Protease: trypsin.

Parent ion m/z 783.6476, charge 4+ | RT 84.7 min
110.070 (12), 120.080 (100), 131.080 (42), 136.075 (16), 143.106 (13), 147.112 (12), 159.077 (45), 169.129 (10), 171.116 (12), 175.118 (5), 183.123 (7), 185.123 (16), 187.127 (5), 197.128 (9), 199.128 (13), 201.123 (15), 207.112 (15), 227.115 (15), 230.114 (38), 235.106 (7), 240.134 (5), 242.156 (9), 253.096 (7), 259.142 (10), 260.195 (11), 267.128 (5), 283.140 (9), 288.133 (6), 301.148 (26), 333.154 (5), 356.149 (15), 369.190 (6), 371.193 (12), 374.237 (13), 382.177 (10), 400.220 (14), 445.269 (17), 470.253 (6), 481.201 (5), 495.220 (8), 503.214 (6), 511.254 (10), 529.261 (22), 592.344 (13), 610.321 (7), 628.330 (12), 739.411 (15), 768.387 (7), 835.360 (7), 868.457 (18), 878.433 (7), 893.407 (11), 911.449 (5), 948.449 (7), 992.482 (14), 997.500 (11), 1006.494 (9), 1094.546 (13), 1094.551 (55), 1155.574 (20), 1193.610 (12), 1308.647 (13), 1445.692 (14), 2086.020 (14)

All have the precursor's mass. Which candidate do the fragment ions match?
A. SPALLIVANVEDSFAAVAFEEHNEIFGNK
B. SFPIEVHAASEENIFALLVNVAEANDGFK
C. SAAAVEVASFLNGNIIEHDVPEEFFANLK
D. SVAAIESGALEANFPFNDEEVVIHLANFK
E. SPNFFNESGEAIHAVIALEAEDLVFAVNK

Candidate C: SAAAVEVASFLNGNIIEHDVPEEFFANLK. Per candidate, the matched b and y ions number 2 for A, 2 for B, 20 for C, 3 for D and 2 for E.

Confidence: high, 99%
Peak annotations: {"110.070": "imm(H)", "120.080": "imm(F)", "131.080": "a2", "147.112": "y1", "159.077": "b2", "197.128": "internal VP", "207.112": "internal SF-CO", "230.114": "b3", "235.106": "internal SF", "260.195": "y2", "283.140": "b4-H2O", "301.148": "b4", "333.154": "internal FAN", "371.193": "internal AAVE", "374.237": "y3", "400.220": "b5", "445.269": "y4", "481.201": "internal EHDV", "495.220": "internal IEHD", "503.214": "internal PEEF", "511.254": "b6-H2O", "529.261": "b6", "592.344": "y5", "610.321": "b7-H2O", "628.330": "b7", "739.411": "y6", "768.387": "b9-H2O", "868.457": "y7", "911.449": "y24+++", "997.500": "y8", "1094.551": "y9", "1193.610": "y10", "1308.647": "y11", "1445.692": "y12", "2086.020": "y18"}